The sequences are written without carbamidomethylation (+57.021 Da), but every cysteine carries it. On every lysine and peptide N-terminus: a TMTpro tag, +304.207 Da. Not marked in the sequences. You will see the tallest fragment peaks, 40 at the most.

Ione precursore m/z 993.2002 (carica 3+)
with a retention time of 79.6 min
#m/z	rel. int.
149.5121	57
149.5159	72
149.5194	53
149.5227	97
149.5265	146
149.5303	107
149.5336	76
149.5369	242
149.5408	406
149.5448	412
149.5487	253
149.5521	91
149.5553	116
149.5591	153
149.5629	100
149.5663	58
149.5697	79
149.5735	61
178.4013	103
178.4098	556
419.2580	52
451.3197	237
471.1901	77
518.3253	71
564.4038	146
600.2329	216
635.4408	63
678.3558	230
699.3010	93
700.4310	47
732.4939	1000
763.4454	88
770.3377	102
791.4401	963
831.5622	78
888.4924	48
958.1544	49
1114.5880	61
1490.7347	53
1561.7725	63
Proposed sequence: NVCLPPEM(+15.99)EVALTEDQVPALK (0.99)
PTMs: oxidation on M8; Matched intensity: 49%; Bonds covered: 11 of 20; Source protein: Microtubule-associated protein 4 (MAP4, P27816); Taxon: Homo sapiens
Interpreted peaks:
419.2580  b1
451.3197  y1
471.1901  int(PPEM(+15.99))
518.3253  b2
564.4038  y2
600.2329  int(PPEM(+15.99)E)
635.4408  y3
678.3558  b3
699.3010  int(PPEM(+15.99)EV)
732.4939  y4
763.4454  a4
791.4401  b4
831.5622  y5
888.4924  b5
1114.5880  b7

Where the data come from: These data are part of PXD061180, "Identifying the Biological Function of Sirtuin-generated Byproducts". This one is from Homo sapiens. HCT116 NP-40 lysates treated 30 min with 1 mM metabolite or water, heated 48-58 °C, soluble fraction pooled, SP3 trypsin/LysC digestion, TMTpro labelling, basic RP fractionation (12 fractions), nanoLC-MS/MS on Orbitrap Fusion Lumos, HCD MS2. The proteins underwent trypsin digestion. Fragmentation: HCD; instrument: Orbitrap Fusion Lumos.